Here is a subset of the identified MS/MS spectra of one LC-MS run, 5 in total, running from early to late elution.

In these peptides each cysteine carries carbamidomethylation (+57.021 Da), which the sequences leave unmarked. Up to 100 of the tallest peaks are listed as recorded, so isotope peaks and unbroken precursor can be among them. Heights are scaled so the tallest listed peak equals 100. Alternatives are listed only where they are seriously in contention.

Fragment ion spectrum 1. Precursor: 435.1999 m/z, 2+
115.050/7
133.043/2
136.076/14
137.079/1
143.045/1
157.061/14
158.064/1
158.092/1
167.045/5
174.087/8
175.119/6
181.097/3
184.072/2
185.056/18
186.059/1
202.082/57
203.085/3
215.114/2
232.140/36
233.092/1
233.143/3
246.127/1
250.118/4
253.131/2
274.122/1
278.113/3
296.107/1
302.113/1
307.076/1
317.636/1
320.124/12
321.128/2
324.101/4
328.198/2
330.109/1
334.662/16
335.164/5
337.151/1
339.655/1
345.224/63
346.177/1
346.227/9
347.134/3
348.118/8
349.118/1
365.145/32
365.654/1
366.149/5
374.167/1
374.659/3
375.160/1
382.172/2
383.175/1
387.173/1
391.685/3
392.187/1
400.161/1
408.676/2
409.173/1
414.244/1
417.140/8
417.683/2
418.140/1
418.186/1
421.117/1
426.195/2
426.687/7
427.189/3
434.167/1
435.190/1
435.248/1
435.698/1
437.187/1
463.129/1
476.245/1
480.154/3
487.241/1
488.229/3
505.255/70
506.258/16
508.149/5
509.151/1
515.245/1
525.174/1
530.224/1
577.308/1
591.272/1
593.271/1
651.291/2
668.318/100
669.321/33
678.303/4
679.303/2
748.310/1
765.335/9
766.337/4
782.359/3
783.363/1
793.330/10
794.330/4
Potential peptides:
* SNYCLGR [near certain, 99%]
Modifications: only the fixed ones
Peaks accounted for:
  668.318 y5
  505.255 y4
  345.224 y3
  202.082 b2
  232.140 y2
  669.321 y5 isotope
  365.145 b3
  185.056 b2-NH3
  334.662 y5++
  506.258 y4 isotope
  136.076 imm Y
  346.227 y3 isotope
  765.335 y6-NH3
  348.118 b3-NH3
  174.087 a2
  426.687 p-NH3++
  175.119 y1
  366.149 b3 isotope
  335.164 y5++ isotope
  508.149 b4-NH3
  324.101 internal YC
  250.118 internal NY-CO
  766.337 y6-NH3 isotope
  488.229 y4-NH3
  203.085 b2 isotope
  427.189 p-NH3++ isotope
  233.143 y2 isotope
  347.134 b3-H2O
  782.359 y6
  391.685 y6++
  278.113 internal NY
  328.198 y3-NH3
  253.131 y4++
  184.072 b2-H2O
  133.043 imm C(cam)
  651.291 y5-NH3
  426.195 p-H2O++
  215.114 y2-NH3
  349.118 b3-NH3 isotope
  783.363 y6 isotope
  274.122 internal CL
  246.127 internal CL-CO
  296.107 internal YC-CO
  186.059 b2-NH3 isotope
  158.092 y1-NH3
  392.187 y6++ isotope
  137.079 imm Y isotope
  337.151 a3
  525.174 b4
  509.151 b4-NH3 isotope
  437.187 internal YCL
  487.241 y4-H2O

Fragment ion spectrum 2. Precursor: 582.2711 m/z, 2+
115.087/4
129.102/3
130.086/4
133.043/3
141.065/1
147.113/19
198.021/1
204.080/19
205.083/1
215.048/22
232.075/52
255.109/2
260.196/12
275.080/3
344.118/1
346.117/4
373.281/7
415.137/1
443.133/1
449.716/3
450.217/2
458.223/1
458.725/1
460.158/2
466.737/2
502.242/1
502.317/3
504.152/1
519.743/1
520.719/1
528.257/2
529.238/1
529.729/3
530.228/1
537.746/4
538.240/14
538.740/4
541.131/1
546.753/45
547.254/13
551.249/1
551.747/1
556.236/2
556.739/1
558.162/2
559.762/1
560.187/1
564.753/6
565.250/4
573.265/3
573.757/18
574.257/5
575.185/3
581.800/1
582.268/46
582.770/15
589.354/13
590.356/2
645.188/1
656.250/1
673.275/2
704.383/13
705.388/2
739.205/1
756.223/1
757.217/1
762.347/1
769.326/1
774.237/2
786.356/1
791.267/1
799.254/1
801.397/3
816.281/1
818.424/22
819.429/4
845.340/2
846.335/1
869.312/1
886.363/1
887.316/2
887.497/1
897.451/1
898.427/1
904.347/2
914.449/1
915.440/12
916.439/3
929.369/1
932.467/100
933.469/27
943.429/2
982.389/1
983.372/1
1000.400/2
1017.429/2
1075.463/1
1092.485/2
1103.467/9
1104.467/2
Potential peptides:
* ACNNDSELLK [near certain, 99%]
Modifications: only the fixed ones
Peaks accounted for:
  932.467 y8
  232.075 b2
  582.268 p++
  546.753 y9++
  933.469 y8 isotope
  818.424 y7
  204.080 a2
  147.113 y1
  573.757 p-NH3++
  582.770 p++ isotope
  538.240 y9-NH3++
  547.254 y9++ isotope
  704.383 y6
  589.354 y5
  915.440 y8-NH3
  260.196 y2
  373.281 y3
  574.257 p-NH3++ isotope
  819.429 y7 isotope
  537.746 y9-H2O++
  130.086 y1-NH3
  346.117 b3
  538.740 y9-NH3++ isotope
  573.265 p-H2O++
  916.439 y8-NH3 isotope
  275.080 internal CN
  129.102 y1-H2O
  575.185 b5
  801.397 y7-NH3
  133.043 imm C(cam)
  705.388 y6 isotope
  460.158 b4
  1000.400 b9-NH3
  887.316 b8-NH3
  904.347 b8
  466.737 y8++
  1017.429 b9
  558.162 b5-NH3
  590.356 y5 isotope
  774.237 b7-NH3
  914.449 y8-H2O
  791.267 b7
  443.133 b4-NH3
  645.188 b6-NH3
  1075.463 y9-NH3
  205.083 a2 isotope
  344.118 internal NND
  458.725 y8-NH3++ isotope
  458.223 y8-NH3++
  504.152 internal CNND

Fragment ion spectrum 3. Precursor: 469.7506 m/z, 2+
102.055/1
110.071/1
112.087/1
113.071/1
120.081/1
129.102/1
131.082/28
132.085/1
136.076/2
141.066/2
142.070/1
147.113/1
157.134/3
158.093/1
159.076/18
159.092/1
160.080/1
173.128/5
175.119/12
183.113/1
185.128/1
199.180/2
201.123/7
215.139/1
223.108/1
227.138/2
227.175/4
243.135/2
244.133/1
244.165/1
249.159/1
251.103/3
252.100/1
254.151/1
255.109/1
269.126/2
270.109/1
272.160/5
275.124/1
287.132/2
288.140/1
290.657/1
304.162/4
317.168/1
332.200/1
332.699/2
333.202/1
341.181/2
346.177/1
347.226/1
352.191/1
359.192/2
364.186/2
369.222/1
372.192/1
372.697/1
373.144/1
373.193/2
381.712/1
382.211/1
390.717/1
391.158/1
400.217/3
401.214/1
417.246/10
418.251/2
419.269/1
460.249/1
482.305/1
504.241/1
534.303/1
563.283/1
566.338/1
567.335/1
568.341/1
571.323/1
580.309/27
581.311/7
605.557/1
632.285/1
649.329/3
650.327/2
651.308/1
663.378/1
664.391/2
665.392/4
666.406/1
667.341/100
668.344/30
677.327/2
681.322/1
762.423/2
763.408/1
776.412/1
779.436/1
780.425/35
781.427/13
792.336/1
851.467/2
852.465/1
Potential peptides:
* SAISYIER [near certain, 99%]
Modifications: none
Peaks accounted for:
  667.341 y5
  780.425 y6
  668.344 y5 isotope
  131.082 a2
  580.309 y4
  159.076 b2
  781.427 y6 isotope
  175.119 y1
  417.246 y3
  581.311 y4 isotope
  201.123 internal IS
  173.128 internal IS-CO
  272.160 b3
  304.162 y2
  157.134 internal AI-CO
  649.329 y5-H2O
  251.103 internal SY
  400.217 y3-NH3
  136.076 imm Y
  243.135 internal IE
  287.132 y2-NH3
  364.186 internal ISY
  650.327 y5-H2O isotope
  851.467 y7
  341.181 b4-H2O
  141.066 b2-H2O
  359.192 b4
  418.251 y3 isotope
  346.177 internal ISY-H2O
  223.108 internal SY-CO
  132.085 a2 isotope
  185.128 internal AI
  563.283 y4-NH3
  254.151 b3-H2O
  215.139 internal IE-CO
  160.080 b2 isotope
  158.093 y1-NH3
  852.465 y7 isotope
  102.055 imm E
  504.241 b5-H2O
  381.712 y6-H2O++
  382.211 y6-H2O++ isotope
  290.657 y4++
  244.165 a3
  183.113 internal IS-H2O
  112.087 imm R-NH3
  390.717 y6++

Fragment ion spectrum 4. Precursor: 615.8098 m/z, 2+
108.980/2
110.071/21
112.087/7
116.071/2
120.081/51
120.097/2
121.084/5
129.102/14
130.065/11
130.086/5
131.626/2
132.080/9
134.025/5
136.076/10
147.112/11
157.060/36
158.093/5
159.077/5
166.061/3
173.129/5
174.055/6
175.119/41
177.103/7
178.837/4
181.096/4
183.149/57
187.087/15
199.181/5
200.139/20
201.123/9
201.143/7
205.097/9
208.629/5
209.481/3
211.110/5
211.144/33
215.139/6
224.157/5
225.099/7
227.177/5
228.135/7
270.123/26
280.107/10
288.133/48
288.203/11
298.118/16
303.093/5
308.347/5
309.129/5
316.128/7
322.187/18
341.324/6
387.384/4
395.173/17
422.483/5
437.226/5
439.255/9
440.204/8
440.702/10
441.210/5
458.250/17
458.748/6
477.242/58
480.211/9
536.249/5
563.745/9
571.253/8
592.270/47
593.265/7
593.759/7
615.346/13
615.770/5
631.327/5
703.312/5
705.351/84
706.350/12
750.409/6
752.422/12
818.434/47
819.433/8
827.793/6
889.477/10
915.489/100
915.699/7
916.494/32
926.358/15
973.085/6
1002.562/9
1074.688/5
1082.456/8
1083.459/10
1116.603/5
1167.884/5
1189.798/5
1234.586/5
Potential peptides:
* EWPLLDSSQR [near certain, 99%]
Modifications: none
Peaks accounted for:
  915.489 y8
  705.351 y6
  477.242 y4
  183.149 internal PL-CO
  288.133 a2
  592.270 y5
  818.434 y7
  175.119 y1
  211.144 internal PL
  916.494 y8 isotope
  458.250 y8++
  395.173 b3-H2O
  298.118 b2-H2O
  706.350 y6 isotope
  439.255 internal PLLD
  819.433 y7 isotope
  316.128 b2
  112.087 imm R-NH3
  458.748 y8++ isotope
  199.181 internal LL-CO
  158.093 y1-NH3
  227.177 internal LL

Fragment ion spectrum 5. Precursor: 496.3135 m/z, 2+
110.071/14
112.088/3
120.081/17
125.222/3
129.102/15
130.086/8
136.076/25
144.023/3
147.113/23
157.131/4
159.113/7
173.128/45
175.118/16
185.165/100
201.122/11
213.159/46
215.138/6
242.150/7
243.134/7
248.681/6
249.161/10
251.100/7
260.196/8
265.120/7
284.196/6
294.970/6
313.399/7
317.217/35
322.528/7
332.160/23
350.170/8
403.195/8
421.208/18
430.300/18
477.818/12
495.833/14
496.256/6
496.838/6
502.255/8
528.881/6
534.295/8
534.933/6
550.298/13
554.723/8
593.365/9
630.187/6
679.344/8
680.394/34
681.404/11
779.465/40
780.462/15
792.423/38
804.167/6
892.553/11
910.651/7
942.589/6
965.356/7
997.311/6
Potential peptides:
* VLVSYIGLK [near certain, 99%]
Modifications: none
Peaks accounted for:
  185.165 a2
  213.159 b2
  779.465 y7
  317.217 y3
  680.394 y6
  136.076 imm Y
  147.113 y1
  332.160 internal VSY-H2O
  430.300 y4
  421.208 internal SYIG
  780.462 y7 isotope
  129.102 y1-H2O
  892.553 y8
  593.365 y5
  260.196 y2
  130.086 y1-NH3
  350.170 internal VSY
  251.100 internal SY
  284.196 internal IGL

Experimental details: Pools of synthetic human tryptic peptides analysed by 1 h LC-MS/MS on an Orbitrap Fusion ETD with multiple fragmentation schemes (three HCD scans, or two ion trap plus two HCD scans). Sample conditions: run type: standard. Dissociation method: HCD. Material: synthetic peptides.